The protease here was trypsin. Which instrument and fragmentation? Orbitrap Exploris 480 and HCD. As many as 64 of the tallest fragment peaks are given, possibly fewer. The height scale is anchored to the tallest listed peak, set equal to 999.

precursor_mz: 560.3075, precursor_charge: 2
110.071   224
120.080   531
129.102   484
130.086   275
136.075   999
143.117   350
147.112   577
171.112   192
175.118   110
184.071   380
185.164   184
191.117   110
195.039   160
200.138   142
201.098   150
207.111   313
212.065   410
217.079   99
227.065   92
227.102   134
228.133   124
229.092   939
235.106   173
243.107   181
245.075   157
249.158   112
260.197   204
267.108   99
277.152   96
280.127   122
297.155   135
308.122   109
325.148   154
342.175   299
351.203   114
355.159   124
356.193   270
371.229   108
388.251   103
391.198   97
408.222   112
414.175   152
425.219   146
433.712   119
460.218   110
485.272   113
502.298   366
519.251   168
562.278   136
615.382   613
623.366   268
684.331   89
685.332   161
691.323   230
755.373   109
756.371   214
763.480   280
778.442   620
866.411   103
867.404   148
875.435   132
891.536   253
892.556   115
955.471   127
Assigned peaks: [(129.102, "y1-H2O"), (130.086, "y1-NH3"), (136.075, "imm Y"), (147.112, "y1"), (200.138, "internal NL-CO"), (201.098, "a2"), (212.065, "b2-NH3"), (228.133, "internal NL"), (229.092, "b2"), (243.107, "internal NQ"), (249.158, "internal LY-CO"), (260.197, "y2"), (277.152, "internal LY"), (325.148, "b3-NH3"), (342.175, "b3"), (356.193, "internal LNQ"), (371.229, "y3-NH3"), (388.251, "y3"), (391.198, "internal NLY"), (485.272, "y4-NH3"), (502.298, "y4"), (519.251, "internal YLNQ"), (615.382, "y5"), (778.442, "y6"), (891.536, "y7")]
Ranked matches:
1. NNLYLNQIK, 99%
Modifications: none
Elemental formula: C50H82N14O15
Bonds covered: 7 of 8
Order not shown by the fragments: none
Probable second peptide in the scan: EDAIEHFMK/2 at m/z 560.26, with b2 245.075, y3 425.219, y4 562.278, y5 691.323, y7 875.435